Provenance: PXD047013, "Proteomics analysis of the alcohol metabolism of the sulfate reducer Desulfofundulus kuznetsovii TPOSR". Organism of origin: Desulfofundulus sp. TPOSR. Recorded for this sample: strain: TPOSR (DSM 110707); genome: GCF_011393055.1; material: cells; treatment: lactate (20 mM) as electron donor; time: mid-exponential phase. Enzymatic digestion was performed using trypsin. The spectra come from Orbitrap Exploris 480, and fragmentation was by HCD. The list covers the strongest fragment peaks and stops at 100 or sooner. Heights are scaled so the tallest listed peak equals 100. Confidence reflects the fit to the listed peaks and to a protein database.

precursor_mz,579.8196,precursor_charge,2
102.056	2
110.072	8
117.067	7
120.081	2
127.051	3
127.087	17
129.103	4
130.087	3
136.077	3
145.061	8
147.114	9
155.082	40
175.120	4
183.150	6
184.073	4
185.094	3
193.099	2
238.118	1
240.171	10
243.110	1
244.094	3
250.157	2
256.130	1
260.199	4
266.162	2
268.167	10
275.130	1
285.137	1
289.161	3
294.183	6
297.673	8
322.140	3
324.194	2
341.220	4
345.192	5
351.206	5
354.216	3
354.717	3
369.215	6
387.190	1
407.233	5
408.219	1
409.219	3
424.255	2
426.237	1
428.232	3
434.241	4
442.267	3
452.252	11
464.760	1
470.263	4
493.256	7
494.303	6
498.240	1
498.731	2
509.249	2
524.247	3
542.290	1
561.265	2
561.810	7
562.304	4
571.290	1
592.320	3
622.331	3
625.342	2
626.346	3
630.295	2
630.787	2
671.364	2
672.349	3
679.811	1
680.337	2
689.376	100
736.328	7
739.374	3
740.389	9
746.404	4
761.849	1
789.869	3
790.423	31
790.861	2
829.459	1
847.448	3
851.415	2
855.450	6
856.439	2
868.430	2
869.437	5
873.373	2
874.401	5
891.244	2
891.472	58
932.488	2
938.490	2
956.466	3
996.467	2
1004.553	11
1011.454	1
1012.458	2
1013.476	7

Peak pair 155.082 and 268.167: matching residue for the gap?
Measured gap 113.085 versus residue mass 113.084: a match to leucine or isoleucine (L/I).

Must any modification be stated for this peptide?
No, there is none to report.

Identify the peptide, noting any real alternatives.
GPITTPVGGGFR
Probability: 99%

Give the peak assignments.
ion	m/z
y1 +R	175.120
y5	493.256
y6 +V	592.320
y7 +P	689.376
y7²⁺	345.192
y8 +T	790.423
y9 +T	891.472
y10 +I	1004.553
b2 +GP	155.082
b3 +I	268.167
b4 +T	369.215
b5 +T	470.263
y7-NH3	672.349
b3-H2O	250.157
b4-H2O	351.206
b5-H2O	452.252
a2	127.087
a3	240.171
a4	341.220
a5	442.267
immonium F	120.081